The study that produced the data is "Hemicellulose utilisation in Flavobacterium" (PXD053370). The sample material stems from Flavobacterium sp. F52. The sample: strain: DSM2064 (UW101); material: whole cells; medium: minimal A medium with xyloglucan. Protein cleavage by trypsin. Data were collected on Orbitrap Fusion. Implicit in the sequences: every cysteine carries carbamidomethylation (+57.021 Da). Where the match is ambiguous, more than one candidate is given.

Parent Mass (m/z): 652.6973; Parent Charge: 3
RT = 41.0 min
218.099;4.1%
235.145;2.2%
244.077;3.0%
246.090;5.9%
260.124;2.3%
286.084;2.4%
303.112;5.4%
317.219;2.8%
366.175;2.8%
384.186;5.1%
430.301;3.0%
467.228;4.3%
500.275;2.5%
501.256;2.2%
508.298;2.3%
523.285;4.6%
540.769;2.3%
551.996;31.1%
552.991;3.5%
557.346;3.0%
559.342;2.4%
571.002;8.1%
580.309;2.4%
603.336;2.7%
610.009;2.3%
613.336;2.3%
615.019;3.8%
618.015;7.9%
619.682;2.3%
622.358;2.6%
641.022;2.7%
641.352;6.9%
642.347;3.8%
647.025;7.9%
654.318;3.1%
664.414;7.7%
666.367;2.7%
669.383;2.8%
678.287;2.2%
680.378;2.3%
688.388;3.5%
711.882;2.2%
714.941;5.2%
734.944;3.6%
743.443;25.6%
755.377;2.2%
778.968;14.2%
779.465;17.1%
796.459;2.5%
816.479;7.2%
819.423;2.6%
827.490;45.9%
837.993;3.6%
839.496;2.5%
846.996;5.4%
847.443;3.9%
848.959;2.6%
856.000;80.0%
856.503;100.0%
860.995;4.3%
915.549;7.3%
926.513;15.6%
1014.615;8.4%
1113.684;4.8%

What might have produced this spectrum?
NMGPAGTTLVVVKEEILGK
Estimated probability: 99%

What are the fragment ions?
246.09 b2; 260.12 int. GTT; 286.08 b3-NH3; 303.11 b3; 317.22 y3; 430.30 y4; 552.00 y16^3+; 557.35 y10^2+; 559.34 y5; 571.00 y17^3+; 647.03 prec-NH3^3+; 664.41 y12^2+; 688.39 y6; 714.94 y13^2+; 743.44 y14^2+; 755.38 b15-NH3^2+; 778.97 y15^2+; 779.47 y15^2+ iso1; 816.48 y7; 827.49 y16^2+; 847.00 y17-H2O^2+; 856.00 y17^2+; 856.50 y17^2+ iso1; 915.55 y8; 1014.62 y9; 1113.68 y10